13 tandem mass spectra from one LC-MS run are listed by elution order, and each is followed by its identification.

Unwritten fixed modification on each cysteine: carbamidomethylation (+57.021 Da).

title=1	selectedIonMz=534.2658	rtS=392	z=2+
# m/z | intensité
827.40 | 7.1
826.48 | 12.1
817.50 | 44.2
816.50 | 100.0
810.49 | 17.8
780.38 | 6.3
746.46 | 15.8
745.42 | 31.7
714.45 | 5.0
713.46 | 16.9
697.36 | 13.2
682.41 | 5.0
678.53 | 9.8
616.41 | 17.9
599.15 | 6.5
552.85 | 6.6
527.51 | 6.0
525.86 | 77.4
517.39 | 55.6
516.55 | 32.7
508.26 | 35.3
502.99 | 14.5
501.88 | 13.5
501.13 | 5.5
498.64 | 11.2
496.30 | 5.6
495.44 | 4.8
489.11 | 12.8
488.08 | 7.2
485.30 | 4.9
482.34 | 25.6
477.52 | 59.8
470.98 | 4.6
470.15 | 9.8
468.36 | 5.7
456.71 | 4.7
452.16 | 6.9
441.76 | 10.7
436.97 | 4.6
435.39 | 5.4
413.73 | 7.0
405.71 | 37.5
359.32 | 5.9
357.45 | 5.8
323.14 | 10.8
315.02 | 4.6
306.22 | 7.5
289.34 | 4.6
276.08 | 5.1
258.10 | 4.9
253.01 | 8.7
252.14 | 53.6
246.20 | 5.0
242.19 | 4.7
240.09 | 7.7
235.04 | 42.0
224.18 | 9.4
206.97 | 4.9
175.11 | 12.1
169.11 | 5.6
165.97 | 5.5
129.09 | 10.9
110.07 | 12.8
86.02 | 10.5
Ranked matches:
1. NHAEQEAIR (confidence 0.99)
PTMs: none | Formula: C43H70N16O16 | Share of listed intensity explained: 44% | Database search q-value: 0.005 | Source protein: Uncharacterized protein (TGME49_239300, S8GG84) | Protein's organism: Toxoplasma gondii
Fragment matches: 175.11 y1; 359.32 y3; 616.41 y5; 745.42 y6; 816.50 y7; 477.52 y8²⁺; 252.14 b2; 323.14 b3; 452.16 b4; 780.38 b7; 235.04 b2-NH3; 306.22 b3-NH3; 224.18 a2; 86.02 imm. L/I; 110.07 imm. H; 746.46 y6+i; 817.50 y7+i

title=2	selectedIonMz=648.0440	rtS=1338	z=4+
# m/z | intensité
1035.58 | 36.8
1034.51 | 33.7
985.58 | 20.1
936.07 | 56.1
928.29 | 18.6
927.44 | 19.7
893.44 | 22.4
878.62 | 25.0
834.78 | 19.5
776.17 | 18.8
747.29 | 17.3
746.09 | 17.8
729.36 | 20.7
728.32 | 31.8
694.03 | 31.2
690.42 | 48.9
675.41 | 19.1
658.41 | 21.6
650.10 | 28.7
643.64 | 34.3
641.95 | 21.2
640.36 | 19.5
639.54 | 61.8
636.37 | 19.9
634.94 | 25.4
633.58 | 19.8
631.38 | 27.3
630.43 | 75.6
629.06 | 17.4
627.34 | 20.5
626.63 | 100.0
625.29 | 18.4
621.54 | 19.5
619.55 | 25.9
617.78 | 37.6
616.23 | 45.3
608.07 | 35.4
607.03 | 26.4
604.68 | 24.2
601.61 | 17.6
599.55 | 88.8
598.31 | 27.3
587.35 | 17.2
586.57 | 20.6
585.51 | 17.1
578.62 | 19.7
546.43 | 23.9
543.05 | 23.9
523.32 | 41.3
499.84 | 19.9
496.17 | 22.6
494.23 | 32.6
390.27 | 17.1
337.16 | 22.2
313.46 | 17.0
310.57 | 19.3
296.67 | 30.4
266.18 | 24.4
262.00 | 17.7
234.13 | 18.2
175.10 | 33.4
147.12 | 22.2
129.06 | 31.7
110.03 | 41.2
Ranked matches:
1. HQAWPVDSCSEHTNEHQGVGSVK (confidence 0.99)
PTMs: only the fixed ones | Formula: C108H161N35O38S | Share of listed intensity explained: 27% | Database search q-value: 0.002 | Source protein: Rhoptry protein, putative (TGME49_315210, S8G2G8) | Protein's organism: Toxoplasma gondii
Fragment matches: 147.12 y1; 390.27 y4; 546.43 y6; 578.62 y11²⁺; 834.78 y15²⁺; 878.62 y16²⁺; 936.07 y17²⁺; 985.58 y18²⁺; 266.18 b2; 337.16 b3; 523.32 b4; 310.57 b5²⁺; 639.54 b16³⁺; 129.06 y1-H2O; 893.44 a8; 643.64 parent-H2O⁴⁺; 110.03 imm. H

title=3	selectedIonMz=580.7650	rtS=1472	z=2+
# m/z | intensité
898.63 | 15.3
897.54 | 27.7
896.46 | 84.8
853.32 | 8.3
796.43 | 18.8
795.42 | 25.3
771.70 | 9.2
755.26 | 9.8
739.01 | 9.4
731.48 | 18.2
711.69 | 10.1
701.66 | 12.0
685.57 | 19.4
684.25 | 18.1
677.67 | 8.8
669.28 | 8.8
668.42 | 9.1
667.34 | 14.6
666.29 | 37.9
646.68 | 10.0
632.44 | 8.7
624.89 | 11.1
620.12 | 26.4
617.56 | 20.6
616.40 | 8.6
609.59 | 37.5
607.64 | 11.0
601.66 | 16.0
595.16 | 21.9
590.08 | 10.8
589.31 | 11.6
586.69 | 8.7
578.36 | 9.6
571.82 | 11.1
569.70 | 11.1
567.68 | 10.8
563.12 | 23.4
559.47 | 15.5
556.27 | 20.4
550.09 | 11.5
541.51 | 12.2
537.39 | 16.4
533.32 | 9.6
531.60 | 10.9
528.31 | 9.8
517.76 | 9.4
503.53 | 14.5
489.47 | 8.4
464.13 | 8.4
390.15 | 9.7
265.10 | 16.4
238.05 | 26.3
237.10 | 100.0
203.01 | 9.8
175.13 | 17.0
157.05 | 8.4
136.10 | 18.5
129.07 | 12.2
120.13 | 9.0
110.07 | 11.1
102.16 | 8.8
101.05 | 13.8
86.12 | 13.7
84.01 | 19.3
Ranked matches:
1. TYTEEFSQR (confidence 0.99)
PTMs: none | Formula: C50H73N13O19 | Share of listed intensity explained: 36% | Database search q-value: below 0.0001 | Source protein: Pre-mRNA processing splicing factor PRP8 (PRP8, A0A125YYU2) | Protein's organism: Toxoplasma gondii
Fragment matches: 175.13 y1; 390.15 y3; 537.39 y4; 666.29 y5; 795.42 y6; 896.46 y7; 265.10 b2; 237.10 a2; 571.82 parent-H2O²⁺; 120.13 imm. F; 136.10 imm. Y; 667.34 y5+i; 897.54 y7+i

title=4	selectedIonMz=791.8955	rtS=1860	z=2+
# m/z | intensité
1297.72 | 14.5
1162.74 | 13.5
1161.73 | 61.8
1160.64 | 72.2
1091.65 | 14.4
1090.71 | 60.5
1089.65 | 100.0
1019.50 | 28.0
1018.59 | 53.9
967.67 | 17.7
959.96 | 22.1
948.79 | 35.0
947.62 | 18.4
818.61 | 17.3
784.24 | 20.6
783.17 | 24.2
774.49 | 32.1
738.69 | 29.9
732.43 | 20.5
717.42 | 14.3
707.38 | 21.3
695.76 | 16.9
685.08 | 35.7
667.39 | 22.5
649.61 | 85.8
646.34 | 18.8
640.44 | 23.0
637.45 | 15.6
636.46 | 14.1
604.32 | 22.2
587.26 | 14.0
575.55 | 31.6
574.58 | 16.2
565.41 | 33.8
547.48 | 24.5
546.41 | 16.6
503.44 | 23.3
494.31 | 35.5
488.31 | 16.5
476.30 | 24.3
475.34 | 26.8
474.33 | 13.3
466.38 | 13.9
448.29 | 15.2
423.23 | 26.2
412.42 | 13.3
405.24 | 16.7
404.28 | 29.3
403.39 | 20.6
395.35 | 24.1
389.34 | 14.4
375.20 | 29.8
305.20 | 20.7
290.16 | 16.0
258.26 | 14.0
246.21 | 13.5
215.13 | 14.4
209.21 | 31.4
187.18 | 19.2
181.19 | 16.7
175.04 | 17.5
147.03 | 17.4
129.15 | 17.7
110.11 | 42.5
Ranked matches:
1. TLAHAAAETLGGDEAR (confidence 0.99)
PTMs: none | Formula: C65H107N21O25 | Share of listed intensity explained: 54% | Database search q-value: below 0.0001 | Source protein: NADPH--hemoprotein reductase (TGME49_219630, S8G8K4) | Protein's organism: Toxoplasma gondii
Fragment matches: 246.21 y2; 375.20 y3; 604.32 y6; 717.42 y7; 818.61 y8; 947.62 y9; 474.33 y9²⁺; 1018.59 y10; 1089.65 y11; 1160.64 y12; 1297.72 y13; 649.61 y13²⁺; 685.08 y14²⁺; 215.13 b2; 423.23 b4; 494.31 b5; 565.41 b6; 636.46 b7; 187.18 a2; 258.26 a3; 395.35 a4; 466.38 a5; 783.17 parent-H2O²⁺; 110.11 imm. H; 1019.50 y10+i; 1090.71 y11+i; 1161.73 y12+i

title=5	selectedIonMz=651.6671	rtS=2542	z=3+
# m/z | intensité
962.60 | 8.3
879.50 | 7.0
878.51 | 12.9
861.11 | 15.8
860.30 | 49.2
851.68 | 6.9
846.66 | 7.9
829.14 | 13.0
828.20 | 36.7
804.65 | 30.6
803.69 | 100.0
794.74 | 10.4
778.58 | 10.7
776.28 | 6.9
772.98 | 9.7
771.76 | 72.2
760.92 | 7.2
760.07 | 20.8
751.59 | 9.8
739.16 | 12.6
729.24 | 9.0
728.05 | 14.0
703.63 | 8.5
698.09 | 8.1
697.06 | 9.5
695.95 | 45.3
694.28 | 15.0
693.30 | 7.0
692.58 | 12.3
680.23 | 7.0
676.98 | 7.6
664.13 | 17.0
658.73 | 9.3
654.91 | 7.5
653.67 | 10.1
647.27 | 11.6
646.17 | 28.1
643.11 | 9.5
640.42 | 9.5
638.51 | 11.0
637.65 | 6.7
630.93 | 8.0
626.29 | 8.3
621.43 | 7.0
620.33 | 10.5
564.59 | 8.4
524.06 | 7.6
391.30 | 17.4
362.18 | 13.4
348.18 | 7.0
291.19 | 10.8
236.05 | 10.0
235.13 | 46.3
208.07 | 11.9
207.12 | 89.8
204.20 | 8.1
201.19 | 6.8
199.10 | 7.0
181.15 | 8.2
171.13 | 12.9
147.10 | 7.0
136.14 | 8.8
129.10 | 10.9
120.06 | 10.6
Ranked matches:
1. SFLSQSSM(+15.99)RPAGNVLASGK (confidence 0.90)
PTMs: oxidation on M8 | Formula: C82H137N25O28S | Share of listed intensity explained: 40% | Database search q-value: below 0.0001 | Source protein: Myosin F (TGME49_278870, A0A125YRU2) | Protein's organism: Toxoplasma gondii
Fragment matches: 147.10 y1; 204.20 y2; 291.19 y3; 362.18 y4; 695.95 y14²⁺; 760.07 y15²⁺; 803.69 y16²⁺; 860.30 y17²⁺; 235.13 b2; 348.18 b3; 129.10 y1-H2O; 207.12 a2; 120.06 imm. F

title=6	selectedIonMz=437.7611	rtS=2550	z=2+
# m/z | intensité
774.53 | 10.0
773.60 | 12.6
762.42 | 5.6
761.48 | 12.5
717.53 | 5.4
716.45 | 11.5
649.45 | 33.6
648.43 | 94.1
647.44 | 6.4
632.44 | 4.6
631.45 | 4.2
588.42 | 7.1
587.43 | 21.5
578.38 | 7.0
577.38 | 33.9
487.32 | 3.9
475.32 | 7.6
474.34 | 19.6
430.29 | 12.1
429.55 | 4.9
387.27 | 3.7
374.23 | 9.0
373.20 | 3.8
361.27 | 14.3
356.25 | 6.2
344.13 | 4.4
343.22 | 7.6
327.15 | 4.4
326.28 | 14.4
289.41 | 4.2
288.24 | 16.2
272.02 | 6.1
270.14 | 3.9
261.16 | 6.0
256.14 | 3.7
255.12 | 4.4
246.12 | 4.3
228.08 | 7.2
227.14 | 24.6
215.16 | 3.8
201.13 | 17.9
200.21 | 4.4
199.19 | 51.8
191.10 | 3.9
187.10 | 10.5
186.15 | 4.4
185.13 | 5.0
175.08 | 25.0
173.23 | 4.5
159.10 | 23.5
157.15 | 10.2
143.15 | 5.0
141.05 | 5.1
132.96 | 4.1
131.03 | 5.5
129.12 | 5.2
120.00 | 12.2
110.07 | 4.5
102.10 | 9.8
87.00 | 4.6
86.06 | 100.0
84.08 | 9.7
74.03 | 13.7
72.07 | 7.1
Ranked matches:
1. LLAFSPAR (confidence 0.99)
PTMs: none | Formula: C41H67N11O10 | Share of listed intensity explained: 43% | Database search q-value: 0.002 | Source protein: NUP210 Ig-like domain-containing protein (TGME49_297745, S8GJZ6) | Protein's organism: Toxoplasma gondii
Fragment matches: 175.08 y1; 246.12 y2; 343.22 y3; 430.29 y4; 577.38 y5; 648.43 y6; 761.48 y7; 227.14 b2; 157.15 y1-H2O; 326.28 y3-NH3; 631.45 y6-NH3; 199.19 a2; 120.00 imm. F; 578.38 y5+i; 649.45 y6+i; 762.42 y7+i

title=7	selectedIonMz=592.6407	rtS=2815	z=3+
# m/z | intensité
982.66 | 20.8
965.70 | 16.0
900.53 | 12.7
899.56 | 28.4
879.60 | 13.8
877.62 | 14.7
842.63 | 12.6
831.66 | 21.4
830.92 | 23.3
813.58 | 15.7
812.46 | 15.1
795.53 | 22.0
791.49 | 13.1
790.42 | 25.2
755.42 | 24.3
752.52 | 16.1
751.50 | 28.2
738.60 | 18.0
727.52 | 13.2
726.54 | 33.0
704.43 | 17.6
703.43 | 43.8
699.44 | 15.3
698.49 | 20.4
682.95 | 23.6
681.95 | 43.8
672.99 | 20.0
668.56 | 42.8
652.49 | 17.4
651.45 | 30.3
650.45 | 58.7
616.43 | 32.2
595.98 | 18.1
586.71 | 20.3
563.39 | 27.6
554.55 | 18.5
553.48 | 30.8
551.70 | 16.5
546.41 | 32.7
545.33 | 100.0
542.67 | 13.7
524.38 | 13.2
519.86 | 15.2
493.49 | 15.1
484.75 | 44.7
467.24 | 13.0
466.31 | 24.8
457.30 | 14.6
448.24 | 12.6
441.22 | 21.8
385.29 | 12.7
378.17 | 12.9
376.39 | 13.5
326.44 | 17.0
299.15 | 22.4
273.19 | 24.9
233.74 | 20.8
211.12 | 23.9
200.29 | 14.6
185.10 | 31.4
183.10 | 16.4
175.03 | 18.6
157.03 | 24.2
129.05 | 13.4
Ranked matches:
1. RILGLDSSGSSSAPLCR (confidence 0.99)
PTMs: only the fixed ones | Formula: C72H126N24O26S | Share of listed intensity explained: 39% | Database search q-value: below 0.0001 | Source protein: Mitochondria-associated granulocyte macrophage CSF signaling molecule, putative (TGME49_249910, A0A125YFU2) | Protein's organism: Toxoplasma gondii
Fragment matches: 448.24 y3; 545.33 y4; 273.19 y4²⁺; 616.43 y5; 703.43 y6; 790.42 y7; 877.62 y8; 553.48 b5; 668.56 b6; 755.42 b7; 842.63 b8; 899.56 b9; 650.45 b6-H2O; 586.71 parent-H2O³⁺; 546.41 y4+i; 651.45 b6-H2O+i; 704.43 y6+i; 791.49 y7+i; 900.53 b9+i

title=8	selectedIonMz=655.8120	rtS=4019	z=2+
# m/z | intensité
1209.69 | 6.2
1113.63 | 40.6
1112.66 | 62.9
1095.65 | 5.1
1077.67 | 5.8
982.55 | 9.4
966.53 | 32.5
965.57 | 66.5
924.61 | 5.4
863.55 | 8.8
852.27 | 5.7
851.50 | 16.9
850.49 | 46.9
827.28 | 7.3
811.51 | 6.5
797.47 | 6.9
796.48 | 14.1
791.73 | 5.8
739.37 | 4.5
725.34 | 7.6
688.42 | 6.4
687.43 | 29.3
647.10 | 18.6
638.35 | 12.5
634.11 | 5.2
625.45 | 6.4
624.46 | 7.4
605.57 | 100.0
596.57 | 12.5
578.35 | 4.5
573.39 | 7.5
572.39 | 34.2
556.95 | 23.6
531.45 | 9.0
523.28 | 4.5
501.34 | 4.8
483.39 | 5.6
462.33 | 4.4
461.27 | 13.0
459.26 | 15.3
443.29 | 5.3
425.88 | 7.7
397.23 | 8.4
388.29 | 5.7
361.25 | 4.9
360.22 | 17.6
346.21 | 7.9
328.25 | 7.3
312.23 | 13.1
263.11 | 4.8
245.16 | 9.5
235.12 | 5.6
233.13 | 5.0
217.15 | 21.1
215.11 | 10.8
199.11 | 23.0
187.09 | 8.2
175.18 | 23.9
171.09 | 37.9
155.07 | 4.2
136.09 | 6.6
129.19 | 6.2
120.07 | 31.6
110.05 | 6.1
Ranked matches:
1. TPFDYDLFHR (confidence 0.99)
PTMs: none | Formula: C62H83N15O17 | Share of listed intensity explained: 75% | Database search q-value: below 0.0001 | Source protein: Uncharacterized protein (TGME49_235380, S8EZW4) | Protein's organism: Toxoplasma gondii
Fragment matches: 175.18 y1; 312.23 y2; 459.26 y3; 572.39 y4; 687.43 y5; 850.49 y6; 425.88 y6²⁺; 965.57 y7; 483.39 y7²⁺; 1112.66 y8; 556.95 y8²⁺; 1209.69 y9; 605.57 y9²⁺; 199.11 b2; 346.21 b3; 461.27 b4; 624.46 b5; 739.37 b6; 596.57 y9-H2O²⁺; 328.25 b3-H2O; 443.29 b4-H2O; 171.09 a2; 647.10 parent-H2O²⁺; 110.05 imm. H; 120.07 imm. F; 136.09 imm. Y; 462.33 b4+i; 573.39 y4+i; 688.42 y5+i; 851.50 y6+i; 966.53 y7+i; 1113.63 y8+i

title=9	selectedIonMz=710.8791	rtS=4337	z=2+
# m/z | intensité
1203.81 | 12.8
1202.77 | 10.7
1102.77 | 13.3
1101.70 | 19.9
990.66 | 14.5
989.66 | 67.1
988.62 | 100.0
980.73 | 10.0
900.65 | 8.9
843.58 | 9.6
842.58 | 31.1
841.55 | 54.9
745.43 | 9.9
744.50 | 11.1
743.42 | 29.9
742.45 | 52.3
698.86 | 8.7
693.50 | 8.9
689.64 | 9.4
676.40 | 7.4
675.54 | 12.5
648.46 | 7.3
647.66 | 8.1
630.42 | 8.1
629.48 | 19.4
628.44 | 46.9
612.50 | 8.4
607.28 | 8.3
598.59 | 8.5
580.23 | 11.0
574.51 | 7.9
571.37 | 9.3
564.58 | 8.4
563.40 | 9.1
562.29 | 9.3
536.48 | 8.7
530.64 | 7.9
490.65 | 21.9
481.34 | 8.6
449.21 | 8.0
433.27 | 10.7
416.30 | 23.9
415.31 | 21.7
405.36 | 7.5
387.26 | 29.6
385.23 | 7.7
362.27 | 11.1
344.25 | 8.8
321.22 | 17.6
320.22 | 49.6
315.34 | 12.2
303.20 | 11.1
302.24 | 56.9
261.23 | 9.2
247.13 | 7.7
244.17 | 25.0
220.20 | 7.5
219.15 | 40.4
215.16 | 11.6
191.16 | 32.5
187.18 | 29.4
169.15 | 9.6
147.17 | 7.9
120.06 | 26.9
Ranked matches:
1. AFTIFVNPDTAPK (confidence 0.99)
PTMs: none | Formula: C67H101N15O19 | Share of listed intensity explained: 65% | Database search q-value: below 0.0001 | Source protein: Transmembrane protein (TGME49_248860, A0A125YJG6) | Protein's organism: Toxoplasma gondii
Fragment matches: 147.17 y1; 244.17 y2; 315.34 y3; 416.30 y4; 628.44 y6; 742.45 y7; 841.55 y8; 988.62 y9; 1101.70 y10; 1202.77 y11; 675.54 y12²⁺; 219.15 b2; 320.22 b3; 433.27 b4; 302.24 b3-H2O; 415.31 b4-H2O; 562.29 b5-H2O; 191.16 a2; 405.36 a4; 120.06 imm. F; 629.48 y6+i; 743.42 y7+i; 842.58 y8+i; 989.66 y9+i; 1102.77 y10+i

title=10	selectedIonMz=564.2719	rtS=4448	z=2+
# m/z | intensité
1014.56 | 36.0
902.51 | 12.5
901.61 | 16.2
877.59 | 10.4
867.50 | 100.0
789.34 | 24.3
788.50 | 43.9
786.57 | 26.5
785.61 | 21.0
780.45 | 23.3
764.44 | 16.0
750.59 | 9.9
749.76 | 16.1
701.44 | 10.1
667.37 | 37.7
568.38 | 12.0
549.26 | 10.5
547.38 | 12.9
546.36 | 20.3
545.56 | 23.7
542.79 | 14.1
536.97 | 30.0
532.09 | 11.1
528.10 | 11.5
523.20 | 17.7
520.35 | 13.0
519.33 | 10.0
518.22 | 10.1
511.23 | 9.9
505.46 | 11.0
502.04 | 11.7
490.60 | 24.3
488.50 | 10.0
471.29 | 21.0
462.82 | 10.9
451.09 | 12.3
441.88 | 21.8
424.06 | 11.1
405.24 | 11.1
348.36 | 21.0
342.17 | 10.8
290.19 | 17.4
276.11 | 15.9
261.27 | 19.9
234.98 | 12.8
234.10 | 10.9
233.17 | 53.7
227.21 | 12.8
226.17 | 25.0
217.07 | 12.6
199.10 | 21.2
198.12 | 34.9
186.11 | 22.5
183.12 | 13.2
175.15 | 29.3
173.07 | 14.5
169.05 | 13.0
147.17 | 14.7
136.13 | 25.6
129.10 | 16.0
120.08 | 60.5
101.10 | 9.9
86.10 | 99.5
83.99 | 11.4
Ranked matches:
1. IFSLFDDDR (confidence 0.99)
PTMs: none | Formula: C51H74N12O17 | Share of listed intensity explained: 31% | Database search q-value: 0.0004 | Source protein: Centrin-2 (CEN2, A0A125YZN2) | Protein's organism: Toxoplasma gondii
Fragment matches: 175.15 y1; 290.19 y2; 405.24 y3; 520.35 y4; 667.37 y5; 780.45 y6; 867.50 y7; 1014.56 y8; 261.27 b2; 348.36 b3; 233.17 a2; 120.08 imm. F

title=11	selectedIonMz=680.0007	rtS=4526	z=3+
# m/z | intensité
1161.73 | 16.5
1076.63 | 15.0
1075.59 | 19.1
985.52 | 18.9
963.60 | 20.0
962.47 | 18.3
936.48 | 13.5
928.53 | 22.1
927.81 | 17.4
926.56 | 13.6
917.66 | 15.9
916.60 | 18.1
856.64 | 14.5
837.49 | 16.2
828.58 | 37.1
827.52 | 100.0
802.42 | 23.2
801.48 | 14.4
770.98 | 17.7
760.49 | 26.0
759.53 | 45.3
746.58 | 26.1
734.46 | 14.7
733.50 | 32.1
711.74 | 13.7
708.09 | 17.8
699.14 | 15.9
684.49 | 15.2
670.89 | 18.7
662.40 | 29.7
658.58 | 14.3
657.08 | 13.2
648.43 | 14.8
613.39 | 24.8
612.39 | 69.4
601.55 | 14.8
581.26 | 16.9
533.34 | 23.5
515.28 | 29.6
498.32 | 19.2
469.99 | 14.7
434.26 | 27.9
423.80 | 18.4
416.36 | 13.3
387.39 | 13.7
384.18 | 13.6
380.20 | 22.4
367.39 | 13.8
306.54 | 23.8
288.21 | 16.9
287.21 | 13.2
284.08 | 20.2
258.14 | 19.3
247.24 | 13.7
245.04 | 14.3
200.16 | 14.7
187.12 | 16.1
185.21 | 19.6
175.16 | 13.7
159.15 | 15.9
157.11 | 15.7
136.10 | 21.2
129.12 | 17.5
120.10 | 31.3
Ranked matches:
1. QPPGAVESAVDEVFPPNER (confidence 0.90)
PTMs: none | Formula: C89H136N24O31 | Share of listed intensity explained: 32% | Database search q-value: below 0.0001 | Source protein: non-specific serine/threonine protein kinase (ROP16, A0A125YY08) | Protein's organism: Toxoplasma gondii
Fragment matches: 175.16 y1; 515.28 y4; 612.39 y5; 759.53 y6; 601.55 y10²⁺; 380.20 b4; 837.49 b9; 936.48 b10; 157.11 y1-H2O; 287.21 y2-NH3; 498.32 y4-NH3; 434.26 b5-NH3; 533.34 b6-NH3; 662.40 b7-NH3; 120.10 imm. F; 613.39 y5+i; 760.49 y6+i

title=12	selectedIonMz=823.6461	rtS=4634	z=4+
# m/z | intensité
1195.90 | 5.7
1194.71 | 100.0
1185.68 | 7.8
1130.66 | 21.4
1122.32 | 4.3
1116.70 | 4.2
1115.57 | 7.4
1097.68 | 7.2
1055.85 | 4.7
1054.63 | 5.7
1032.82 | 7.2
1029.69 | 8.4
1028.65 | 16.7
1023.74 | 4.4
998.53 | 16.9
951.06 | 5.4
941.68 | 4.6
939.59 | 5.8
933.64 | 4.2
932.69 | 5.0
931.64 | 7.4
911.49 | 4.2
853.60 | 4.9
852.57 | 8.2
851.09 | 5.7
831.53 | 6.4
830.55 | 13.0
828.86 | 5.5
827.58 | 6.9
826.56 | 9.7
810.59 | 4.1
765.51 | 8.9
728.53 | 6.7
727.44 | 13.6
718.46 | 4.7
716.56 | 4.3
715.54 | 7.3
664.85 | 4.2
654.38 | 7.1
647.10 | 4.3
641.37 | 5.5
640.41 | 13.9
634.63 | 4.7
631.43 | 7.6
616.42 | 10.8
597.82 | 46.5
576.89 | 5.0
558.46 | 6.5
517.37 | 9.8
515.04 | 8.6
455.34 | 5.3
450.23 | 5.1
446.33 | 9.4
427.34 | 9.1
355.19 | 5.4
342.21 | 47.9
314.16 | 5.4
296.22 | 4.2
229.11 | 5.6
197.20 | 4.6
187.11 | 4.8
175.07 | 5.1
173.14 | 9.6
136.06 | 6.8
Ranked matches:
1. TVGPADYDEERPEQTPDYLSPTDVVTLQR (confidence 0.90)
PTMs: none | Formula: C142H219N37O53 | Share of listed intensity explained: 22% | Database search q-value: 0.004 | Source protein: Rhoptry neck protein RON5 (RON5, S8ERS3) | Protein's organism: Toxoplasma gondii
Fragment matches: 517.37 y4; 616.42 y5; 715.54 y6; 830.55 y7; 931.64 y8; 1028.65 y9; 515.04 y9²⁺; 558.46 y10²⁺; 355.19 b4; 951.06 b17²⁺; 1097.68 y10-H2O; 173.14 a2; 136.06 imm. Y; 716.56 y6+i; 831.53 y7+i; 932.69 y8+i; 1029.69 y9+i

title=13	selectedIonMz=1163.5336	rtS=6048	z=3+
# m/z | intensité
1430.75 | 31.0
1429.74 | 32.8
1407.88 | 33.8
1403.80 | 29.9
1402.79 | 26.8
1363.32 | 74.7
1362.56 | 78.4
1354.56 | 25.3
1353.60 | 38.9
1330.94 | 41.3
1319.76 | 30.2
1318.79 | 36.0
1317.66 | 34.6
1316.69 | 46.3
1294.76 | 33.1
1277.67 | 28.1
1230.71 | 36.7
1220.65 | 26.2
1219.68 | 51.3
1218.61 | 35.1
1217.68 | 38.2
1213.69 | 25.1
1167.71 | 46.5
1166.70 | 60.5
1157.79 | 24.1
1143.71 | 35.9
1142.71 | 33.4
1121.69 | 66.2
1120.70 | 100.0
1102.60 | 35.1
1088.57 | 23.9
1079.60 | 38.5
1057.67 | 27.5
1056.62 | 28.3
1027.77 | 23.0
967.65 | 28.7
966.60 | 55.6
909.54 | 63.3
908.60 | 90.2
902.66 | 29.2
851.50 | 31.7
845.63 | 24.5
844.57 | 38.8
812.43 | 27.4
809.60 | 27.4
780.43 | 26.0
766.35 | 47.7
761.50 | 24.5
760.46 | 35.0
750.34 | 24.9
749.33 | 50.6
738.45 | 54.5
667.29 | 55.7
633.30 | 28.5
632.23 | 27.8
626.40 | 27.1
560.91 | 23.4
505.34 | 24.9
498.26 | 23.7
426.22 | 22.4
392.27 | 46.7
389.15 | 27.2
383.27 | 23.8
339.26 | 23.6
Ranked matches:
1. NGGCYDVPGIDDKADFEEVLQSLDAM(+15.99)QITGSK (confidence 0.90)
PTMs: oxidation on M26 | Formula: C147H230N38O56S2 | Share of listed intensity explained: 39% | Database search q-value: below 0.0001 | Source protein: Myosin-B/C (O00936) | Protein's organism: Toxoplasma gondii
Fragment matches: 392.27 y4; 505.34 y5; 633.30 y6; 780.43 y7; 851.50 y8; 426.22 y8²⁺; 966.60 y9; 1079.60 y10; 1166.70 y11; 1294.76 y12; 1407.88 y13; 1362.56 y25²⁺; 908.60 y25³⁺; 389.15 b4; 667.29 b6; 766.35 b7; 1277.67 y12-NH3; 1402.79 y26-H2O²⁺; 749.33 b7-NH3; 1157.79 parent-H2O³⁺; 750.34 b7-NH3+i; 967.65 y9+i; 1167.71 y11+i

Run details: The sample is from Toxoplasma gondii. Cryo-EM structures of the Toxoplasma gondii conoid complexes were determined and conoid proteins identified. Proteomics of isolated conoid preparations (gel-separated, pooled sections) supported protein identification; a single run is deposited. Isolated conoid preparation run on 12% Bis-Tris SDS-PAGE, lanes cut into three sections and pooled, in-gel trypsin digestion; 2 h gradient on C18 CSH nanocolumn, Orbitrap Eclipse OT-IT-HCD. The protease used was trypsin. MS/MS acquired on Orbitrap Eclipse. MS2 resolution: low (0.5 m/z tolerance).